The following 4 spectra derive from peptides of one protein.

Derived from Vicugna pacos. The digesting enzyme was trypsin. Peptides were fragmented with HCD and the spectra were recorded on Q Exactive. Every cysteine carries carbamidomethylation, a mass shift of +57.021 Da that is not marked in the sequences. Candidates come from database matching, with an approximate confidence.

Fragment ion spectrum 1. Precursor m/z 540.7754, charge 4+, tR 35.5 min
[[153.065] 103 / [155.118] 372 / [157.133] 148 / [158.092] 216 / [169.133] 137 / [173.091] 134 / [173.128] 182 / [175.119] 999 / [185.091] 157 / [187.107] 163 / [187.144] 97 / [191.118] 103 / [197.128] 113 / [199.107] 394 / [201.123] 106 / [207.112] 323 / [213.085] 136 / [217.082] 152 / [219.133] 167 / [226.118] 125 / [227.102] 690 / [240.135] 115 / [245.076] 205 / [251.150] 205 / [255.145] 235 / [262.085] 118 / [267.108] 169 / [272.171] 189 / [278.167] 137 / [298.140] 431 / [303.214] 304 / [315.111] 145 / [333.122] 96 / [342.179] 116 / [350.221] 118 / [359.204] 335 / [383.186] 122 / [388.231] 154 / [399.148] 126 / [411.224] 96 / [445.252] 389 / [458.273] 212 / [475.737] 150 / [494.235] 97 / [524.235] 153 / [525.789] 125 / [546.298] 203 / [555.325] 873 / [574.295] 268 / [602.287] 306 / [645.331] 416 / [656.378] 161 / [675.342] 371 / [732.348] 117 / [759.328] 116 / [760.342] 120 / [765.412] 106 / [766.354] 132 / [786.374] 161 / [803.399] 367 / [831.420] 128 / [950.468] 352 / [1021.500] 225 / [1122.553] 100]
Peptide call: LKPEPEALCTAFQENEKR (99%)
Marked peaks:
[[153.065] 103 unknown / [155.118] 372 unknown / [157.133] 148 unknown / [158.092] 216 y1-NH3 / [169.133] 137 unknown / [173.091] 134 unknown / [173.128] 182 unknown / [175.119] 999 y1 / [185.091] 157 unknown / [187.107] 163 unknown / [187.144] 97 unknown / [191.118] 103 unknown / [197.128] 113 unknown / [199.107] 394 unknown / [201.123] 106 unknown / [207.112] 323 unknown / [213.085] 136 unknown / [217.082] 152 unknown / [219.133] 167 unknown / [226.118] 125 unknown / [227.102] 690 unknown / [240.135] 115 unknown / [245.076] 205 unknown / [251.150] 205 unknown / [255.145] 235 unknown / [262.085] 118 unknown / [267.108] 169 unknown / [272.171] 189 unknown / [278.167] 137 unknown / [298.140] 431 int(PEA) / [303.214] 304 y2 / [315.111] 145 int(CTA-H2O) / [333.122] 96 int(CTA) / [342.179] 116 unknown / [350.221] 118 unknown / [359.204] 335 unknown / [383.186] 122 unknown / [388.231] 154 unknown / [399.148] 126 unknown / [411.224] 96 int(PEAL) / [445.252] 389 unknown / [458.273] 212 unknown / [475.737] 150 y7++ / [494.235] 97 unknown / [524.235] 153 int(PEPEA) / [525.789] 125 unknown / [546.298] 203 y4 / [555.325] 873 unknown / [574.295] 268 unknown / [602.287] 306 unknown / [645.331] 416 unknown / [656.378] 161 unknown / [675.342] 371 y5 / [732.348] 117 unknown / [759.328] 116 unknown / [760.342] 120 unknown / [765.412] 106 b7 / [766.354] 132 unknown / [786.374] 161 y6-NH3 / [803.399] 367 y6 / [831.420] 128 unknown / [950.468] 352 y7 / [1021.500] 225 y8 / [1122.553] 100 y9]

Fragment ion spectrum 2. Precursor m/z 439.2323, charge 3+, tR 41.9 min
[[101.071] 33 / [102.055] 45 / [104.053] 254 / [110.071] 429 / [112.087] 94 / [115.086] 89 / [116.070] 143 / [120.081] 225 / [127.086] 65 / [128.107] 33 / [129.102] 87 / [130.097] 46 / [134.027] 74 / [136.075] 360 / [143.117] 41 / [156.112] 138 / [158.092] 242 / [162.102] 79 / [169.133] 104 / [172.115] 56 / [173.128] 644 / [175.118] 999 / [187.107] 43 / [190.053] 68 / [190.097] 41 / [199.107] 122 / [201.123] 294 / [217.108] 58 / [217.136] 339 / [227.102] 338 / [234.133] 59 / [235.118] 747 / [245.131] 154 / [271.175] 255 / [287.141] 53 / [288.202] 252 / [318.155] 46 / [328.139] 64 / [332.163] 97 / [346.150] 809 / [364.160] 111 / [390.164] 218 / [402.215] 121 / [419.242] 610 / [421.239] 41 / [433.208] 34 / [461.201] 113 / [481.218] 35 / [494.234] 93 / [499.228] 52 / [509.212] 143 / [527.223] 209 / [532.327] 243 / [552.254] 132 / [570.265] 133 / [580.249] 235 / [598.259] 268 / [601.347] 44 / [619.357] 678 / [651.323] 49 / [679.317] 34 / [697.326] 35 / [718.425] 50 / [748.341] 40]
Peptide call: HPEYAVSLMLR (99%)
Marked peaks:
[[101.071] 33 unknown / [102.055] 45 immonium E / [104.053] 254 immonium M / [110.071] 429 immonium H / [112.087] 94 immonium R-NH3 / [115.086] 89 unknown / [116.070] 143 unknown / [120.081] 225 unknown / [127.086] 65 unknown / [128.107] 33 unknown / [129.102] 87 unknown / [130.097] 46 unknown / [134.027] 74 unknown / [136.075] 360 immonium Y / [143.117] 41 unknown / [156.112] 138 unknown / [158.092] 242 y1-NH3 / [162.102] 79 unknown / [169.133] 104 unknown / [172.115] 56 unknown / [173.128] 644 int(SL-CO) / [175.118] 999 y1 / [187.107] 43 int(VS) / [190.053] 68 unknown / [190.097] 41 unknown / [199.107] 122 int(PE-CO) / [201.123] 294 int(SL) / [217.108] 58 b2-H2O / [217.136] 339 int(LM-CO) / [227.102] 338 int(PE) / [234.133] 59 unknown / [235.118] 747 b2 / [245.131] 154 int(LM) / [271.175] 255 y2-NH3 / [287.141] 53 unknown / [288.202] 252 y2 / [318.155] 46 unknown / [328.139] 64 unknown / [332.163] 97 int(SLM) / [346.150] 809 b3-H2O / [364.160] 111 b3 / [390.164] 218 int(PEY) / [402.215] 121 y3-NH3 / [419.242] 610 y3 / [421.239] 41 unknown / [433.208] 34 unknown / [461.201] 113 int(PEYA) / [481.218] 35 unknown / [494.234] 93 unknown / [499.228] 52 a4 / [509.212] 143 b4-H2O / [527.223] 209 b4 / [532.327] 243 y4 / [552.254] 132 unknown / [570.265] 133 a5 / [580.249] 235 b5-H2O / [598.259] 268 b5 / [601.347] 44 y5-H2O / [619.357] 678 y5 / [651.323] 49 unknown / [679.317] 34 b6-H2O / [697.326] 35 b6 / [718.425] 50 y6 / [748.341] 40 unknown]

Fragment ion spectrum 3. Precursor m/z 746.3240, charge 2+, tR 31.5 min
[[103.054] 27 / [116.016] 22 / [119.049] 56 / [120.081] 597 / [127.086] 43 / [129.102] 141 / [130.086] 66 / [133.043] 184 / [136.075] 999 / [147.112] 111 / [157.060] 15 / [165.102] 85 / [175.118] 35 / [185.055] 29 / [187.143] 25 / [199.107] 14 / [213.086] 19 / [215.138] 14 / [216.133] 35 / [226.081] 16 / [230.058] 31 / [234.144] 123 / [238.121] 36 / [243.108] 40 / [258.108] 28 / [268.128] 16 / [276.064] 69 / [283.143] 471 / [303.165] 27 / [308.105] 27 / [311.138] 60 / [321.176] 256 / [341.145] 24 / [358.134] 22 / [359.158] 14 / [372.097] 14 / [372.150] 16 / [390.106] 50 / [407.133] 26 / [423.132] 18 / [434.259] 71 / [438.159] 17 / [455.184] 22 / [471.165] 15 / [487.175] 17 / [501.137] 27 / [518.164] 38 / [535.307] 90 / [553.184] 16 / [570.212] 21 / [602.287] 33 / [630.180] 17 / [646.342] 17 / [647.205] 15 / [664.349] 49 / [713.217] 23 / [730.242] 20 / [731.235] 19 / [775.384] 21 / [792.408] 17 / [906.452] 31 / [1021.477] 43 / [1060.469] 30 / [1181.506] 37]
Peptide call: YFCDNQETISSK (99%)
Marked peaks:
[[103.054] 27 unknown / [116.016] 22 unknown / [119.049] 56 unknown / [120.081] 597 immonium F / [127.086] 43 unknown / [129.102] 141 y1-H2O / [130.086] 66 y1-NH3 / [133.043] 184 immonium C(cam) / [136.075] 999 immonium Y / [147.112] 111 y1 / [157.060] 15 unknown / [165.102] 85 unknown / [175.118] 35 unknown / [185.055] 29 unknown / [187.143] 25 int(TI-CO) / [199.107] 14 unknown / [213.086] 19 unknown / [215.138] 14 int(TI) / [216.133] 35 y2-H2O / [226.081] 16 unknown / [230.058] 31 unknown / [234.144] 123 y2 / [238.121] 36 unknown / [243.108] 40 int(NQ) / [258.108] 28 int(QE) / [268.128] 16 unknown / [276.064] 69 int(CD) / [283.143] 471 a2 / [303.165] 27 y3-H2O / [308.105] 27 int(FC) / [311.138] 60 b2 / [321.176] 256 y3 / [341.145] 24 int(QET-H2O) / [358.134] 22 int(DNQ) / [359.158] 14 int(QET) / [372.097] 14 unknown / [372.150] 16 int(NQE) / [390.106] 50 int(CDN) / [407.133] 26 unknown / [423.132] 18 int(FCD) / [434.259] 71 y4 / [438.159] 17 unknown / [455.184] 22 unknown / [471.165] 15 b3 / [487.175] 17 int(DNQE) / [501.137] 27 unknown / [518.164] 38 int(CDNQ) / [535.307] 90 y5 / [553.184] 16 unknown / [570.212] 21 unknown / [602.287] 33 unknown / [630.180] 17 unknown / [646.342] 17 y6-H2O / [647.205] 15 unknown / [664.349] 49 y6 / [713.217] 23 unknown / [730.242] 20 unknown / [731.235] 19 unknown / [775.384] 21 y7-NH3 / [792.408] 17 y7 / [906.452] 31 y8 / [1021.477] 43 y9 / [1060.469] 30 unknown / [1181.506] 37 y10]

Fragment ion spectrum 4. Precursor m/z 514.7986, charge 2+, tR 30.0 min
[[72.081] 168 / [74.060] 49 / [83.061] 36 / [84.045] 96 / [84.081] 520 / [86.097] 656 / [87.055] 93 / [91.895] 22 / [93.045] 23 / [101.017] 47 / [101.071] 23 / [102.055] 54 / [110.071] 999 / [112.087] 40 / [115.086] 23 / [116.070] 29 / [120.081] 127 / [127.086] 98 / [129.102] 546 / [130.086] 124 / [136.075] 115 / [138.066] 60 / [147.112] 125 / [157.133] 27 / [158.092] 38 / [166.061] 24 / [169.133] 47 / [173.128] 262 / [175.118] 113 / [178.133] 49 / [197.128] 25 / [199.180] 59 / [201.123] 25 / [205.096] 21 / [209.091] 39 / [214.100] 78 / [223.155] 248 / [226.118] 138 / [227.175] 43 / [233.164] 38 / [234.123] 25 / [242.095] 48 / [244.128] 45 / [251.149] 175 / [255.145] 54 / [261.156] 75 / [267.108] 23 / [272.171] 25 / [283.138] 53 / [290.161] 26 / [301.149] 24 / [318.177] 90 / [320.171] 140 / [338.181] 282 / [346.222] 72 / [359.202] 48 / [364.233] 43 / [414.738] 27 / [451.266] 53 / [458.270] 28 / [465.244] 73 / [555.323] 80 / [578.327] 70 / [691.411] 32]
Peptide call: SLHILFGNK (99%)
Marked peaks:
[[72.081] 168 unknown / [74.060] 49 unknown / [83.061] 36 unknown / [84.045] 96 unknown / [84.081] 520 immonium K-NH3 / [86.097] 656 immonium L/I / [87.055] 93 immonium N / [91.895] 22 unknown / [93.045] 23 unknown / [101.017] 47 unknown / [101.071] 23 unknown / [102.055] 54 unknown / [110.071] 999 immonium H / [112.087] 40 unknown / [115.086] 23 unknown / [116.070] 29 unknown / [120.081] 127 immonium F / [127.086] 98 unknown / [129.102] 546 y1-H2O / [130.086] 124 y1-NH3 / [136.075] 115 unknown / [138.066] 60 unknown / [147.112] 125 y1 / [157.133] 27 unknown / [158.092] 38 unknown / [166.061] 24 unknown / [169.133] 47 unknown / [173.128] 262 a2 / [175.118] 113 unknown / [178.133] 49 unknown / [197.128] 25 unknown / [199.180] 59 int(IL-CO) / [201.123] 25 b2 / [205.096] 21 int(FG) / [209.091] 39 unknown / [214.100] 78 unknown / [223.155] 248 int(LH-CO) / [226.118] 138 unknown / [227.175] 43 int(IL) / [233.164] 38 unknown / [234.123] 25 unknown / [242.095] 48 unknown / [244.128] 45 y2-NH3 / [251.149] 175 int(LH) / [255.145] 54 unknown / [261.156] 75 y2 / [267.108] 23 unknown / [272.171] 25 unknown / [283.138] 53 unknown / [290.161] 26 unknown / [301.149] 24 y3-NH3 / [318.177] 90 y3 / [320.171] 140 b3-H2O / [338.181] 282 b3 / [346.222] 72 unknown / [359.202] 48 unknown / [364.233] 43 int(LHI) / [414.738] 27 y7++ / [451.266] 53 b4 / [458.270] 28 unknown / [465.244] 73 y4 / [555.323] 80 unknown / [578.327] 70 y5 / [691.411] 32 y6]

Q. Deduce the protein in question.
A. Albumin (ALB, A0A6I9IHM8).

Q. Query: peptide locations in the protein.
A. SLHILFGNK (89-97), LKPEPEALCTAFQENEKR (139-156), YFCDNQETISSK (286-297), HPEYAVSLMLR (361-371).

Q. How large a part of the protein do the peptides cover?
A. 50 of the 607 residues, or 8%.